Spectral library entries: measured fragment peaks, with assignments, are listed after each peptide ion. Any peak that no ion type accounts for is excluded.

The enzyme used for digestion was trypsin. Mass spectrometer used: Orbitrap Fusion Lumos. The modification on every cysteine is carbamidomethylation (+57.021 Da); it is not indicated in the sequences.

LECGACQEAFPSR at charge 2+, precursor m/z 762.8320
120.0805:17(imm(F)) 133.0428:31(imm(C(cam))) 175.1186:43(y1) 215.1385:34(a2)
243.1331:19(b2) 262.1506:19(y2) 289.0953:39(internal-CGA) 342.1776:11(y3-17)
359.2025:100(y3) 533.2416:30(y9(2+)) 577.3070:42(y5) 706.3541:34(y6)
834.4077:40(y7) 994.4388:81(y8) 1065.4772:32(y9) 1122.5004:75(y10)
1282.5258:63(y11)
Estimated confidence: near certain